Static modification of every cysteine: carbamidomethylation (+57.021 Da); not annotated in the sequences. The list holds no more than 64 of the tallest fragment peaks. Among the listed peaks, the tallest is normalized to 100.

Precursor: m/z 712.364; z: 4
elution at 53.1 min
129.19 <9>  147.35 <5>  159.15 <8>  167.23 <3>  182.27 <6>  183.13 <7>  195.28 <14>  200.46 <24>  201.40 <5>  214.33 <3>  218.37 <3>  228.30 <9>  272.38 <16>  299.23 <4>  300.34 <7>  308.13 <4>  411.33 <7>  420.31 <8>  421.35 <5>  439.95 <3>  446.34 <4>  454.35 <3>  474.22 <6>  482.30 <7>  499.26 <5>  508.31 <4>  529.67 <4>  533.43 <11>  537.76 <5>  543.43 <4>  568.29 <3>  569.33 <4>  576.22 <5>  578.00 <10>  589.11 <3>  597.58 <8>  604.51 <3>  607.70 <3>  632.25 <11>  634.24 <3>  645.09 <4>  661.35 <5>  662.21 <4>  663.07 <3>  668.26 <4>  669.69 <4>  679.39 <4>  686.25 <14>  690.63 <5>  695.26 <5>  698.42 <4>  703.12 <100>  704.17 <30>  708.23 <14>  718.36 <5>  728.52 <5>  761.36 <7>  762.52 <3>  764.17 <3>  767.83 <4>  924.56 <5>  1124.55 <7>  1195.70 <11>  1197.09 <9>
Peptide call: GHIEDCGHWTQIEKPTEVNQILIK with an M+1 precursor (about even, 60%)
Neutral mass: 2845.427 Da (M+1 peak)
Fragment ions: 129.19 [y1-H2O] | 159.15 [immonium W] | 195.28 [b2] | 308.13 [b3] | 578.00 [y10++] | 597.58 [b10++ or y5-NH3] | 728.52 [y6]

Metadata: The study covers Homo sapiens and Mus musculus. The sample: genotype: Abca4-/-Rdh8-/- double knockout; material: retina. Cleavage enzyme: trypsin. Setup: Orbitrap Fusion Lumos, HCD. Fragment m/z values are accurate only to about 0.5.